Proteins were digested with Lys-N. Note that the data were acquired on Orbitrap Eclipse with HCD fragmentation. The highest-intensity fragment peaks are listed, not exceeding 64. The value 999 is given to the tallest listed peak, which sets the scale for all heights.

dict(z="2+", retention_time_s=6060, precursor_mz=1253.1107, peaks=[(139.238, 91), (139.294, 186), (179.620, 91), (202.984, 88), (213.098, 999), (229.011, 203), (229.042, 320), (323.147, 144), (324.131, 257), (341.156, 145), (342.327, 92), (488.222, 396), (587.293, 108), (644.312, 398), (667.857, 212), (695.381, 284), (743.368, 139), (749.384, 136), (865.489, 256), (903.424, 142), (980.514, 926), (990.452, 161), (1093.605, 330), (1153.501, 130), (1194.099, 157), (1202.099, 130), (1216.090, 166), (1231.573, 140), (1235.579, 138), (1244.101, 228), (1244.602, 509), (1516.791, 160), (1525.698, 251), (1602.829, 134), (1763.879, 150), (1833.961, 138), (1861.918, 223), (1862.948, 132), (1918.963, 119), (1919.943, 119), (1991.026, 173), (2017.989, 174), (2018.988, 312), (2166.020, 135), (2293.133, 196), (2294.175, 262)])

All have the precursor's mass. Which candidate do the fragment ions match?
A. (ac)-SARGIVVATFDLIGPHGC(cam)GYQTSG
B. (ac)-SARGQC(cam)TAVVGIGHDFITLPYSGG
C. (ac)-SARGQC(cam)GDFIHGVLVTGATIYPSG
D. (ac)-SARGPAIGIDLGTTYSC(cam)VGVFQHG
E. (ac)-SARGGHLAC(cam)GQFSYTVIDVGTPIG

(ac)-SARGPAIGIDLGTTYSC(cam)VGVFQHG, labeled D. Counting the matched b and y ions gives 0 for A, 0 for B, 0 for C, 18 for D and 0 for E.

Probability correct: 99%
Matched peaks: y(2) (213.098); y(3)-H2O (323.147); y(3)-NH3 (324.131); y(3) (341.156); y(4) (488.222); y(5) (587.293); y(6) (644.312); b(14)-H2O(2+) (667.857); b(7) (695.381); b(15)-H2O(2+) (749.384); b(9) (865.489); y(8) (903.424); b(10) (980.514); y(9) (990.452); b(11) (1093.605); y(10) (1153.501); prec-H2O(2+) (1244.101); prec-NH3(2+) (1244.602); y(14) (1525.698); b(16) (1602.829); b(18) (1861.918); b(19) (1918.963); b(20) (2017.989); b(20) isotope (2018.988); b(22) (2293.133)